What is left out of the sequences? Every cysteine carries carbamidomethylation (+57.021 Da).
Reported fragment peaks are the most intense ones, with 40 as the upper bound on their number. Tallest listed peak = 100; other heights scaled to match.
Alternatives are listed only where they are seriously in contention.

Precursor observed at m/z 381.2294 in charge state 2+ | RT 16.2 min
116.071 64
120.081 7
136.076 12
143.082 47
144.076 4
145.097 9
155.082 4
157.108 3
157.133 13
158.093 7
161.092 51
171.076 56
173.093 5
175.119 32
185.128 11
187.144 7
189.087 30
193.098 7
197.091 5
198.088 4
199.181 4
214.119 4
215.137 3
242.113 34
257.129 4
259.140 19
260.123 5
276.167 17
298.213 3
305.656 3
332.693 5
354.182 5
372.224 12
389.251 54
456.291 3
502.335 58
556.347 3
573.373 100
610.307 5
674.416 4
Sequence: STALLTR [0.99]
Modifications: none | Formula: C32H60N10O11 | Calculated monoisotopic mass: 760.4443 Da | Taxon: Salmo salar | Precursor neutral mass: 760.444 Da | Residues whose order the peaks leave open: none
Peak identities:
y1: 175.119
y2: 276.167
y3: 389.251
y4: 502.335
y5: 573.373
y6: 674.416
b2: 189.087
b3: 260.123
y1-H2O: 157.108
y1-NH3: 158.093
y2-NH3: 259.140
y5-NH3: 556.347
b2-H2O: 171.076
b3-H2O: 242.113
a2: 161.092
parent-H2O(2+): 372.224
internal-TA-CO: 145.097
internal-TA-H2O: 155.082
internal-AL-CO: 157.133
internal-TA: 173.093
internal-AL: 185.128
internal-LT-CO: 187.144
internal-LT: 215.137
internal-ALL: 298.213

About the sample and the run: Organism(s): Salmo salar. Experimental condition: material: blood serum. Cleavage enzyme: trypsin. Acquisition: HCD on Q Exactive.